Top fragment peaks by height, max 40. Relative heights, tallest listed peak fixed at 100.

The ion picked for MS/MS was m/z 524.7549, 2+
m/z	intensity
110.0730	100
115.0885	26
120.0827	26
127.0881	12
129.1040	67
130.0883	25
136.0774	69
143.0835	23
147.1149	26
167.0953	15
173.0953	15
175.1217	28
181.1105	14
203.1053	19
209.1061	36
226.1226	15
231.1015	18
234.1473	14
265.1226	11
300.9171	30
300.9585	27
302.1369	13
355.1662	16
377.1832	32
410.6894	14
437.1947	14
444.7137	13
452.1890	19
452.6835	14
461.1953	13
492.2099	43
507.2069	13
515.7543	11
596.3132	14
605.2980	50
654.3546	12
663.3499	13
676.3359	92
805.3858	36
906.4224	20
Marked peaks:
m/z 175.1217: y(1) +R
m/z 377.1832: y(3) +SD
m/z 492.2099: y(4) +N(deam)
m/z 605.2980: y(5) +I
m/z 676.3359: y(6) +A
m/z 805.3858: y(7) +E
m/z 906.4224: y(8) +T
m/z 143.0835: b(2) +AA
m/z 444.7137: y(8)-H2O 2+
m/z 226.1226: b(3)-H2O
m/z 355.1662: b(4)-H2O
m/z 115.0885: a(2)
m/z 515.7543: precursor-H2O 2+
m/z 302.1369: int. ATE
Likeliest peptide: AATEAIN(deam)SDR (0.99)
PTMs: deamidation on N7 | Elemental formula: C41H69N13O19 | Calculated mass: 1047.4833 Da | Error: +11.4 ppm | Share of listed intensity explained: 39% | Bond coverage: 7 of 9 | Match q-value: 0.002 | Protein match: Aminotransferase (C122C_0310, A0A9Q3SUM3) | Location: 52-61 | Organism: Leuconostoc gasicomitatum | Residues whose order the peaks leave open: S8-D9

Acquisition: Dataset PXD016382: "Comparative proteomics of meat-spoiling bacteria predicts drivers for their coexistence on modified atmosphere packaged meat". Conditions of this sample: material: bacterial cells; medium: meat simulation medium; time: exponential growth phase. Enzyme used for proteolysis: trypsin. The measurements used Q Exactive HF-X as the mass spectrometer and HCD for fragmentation.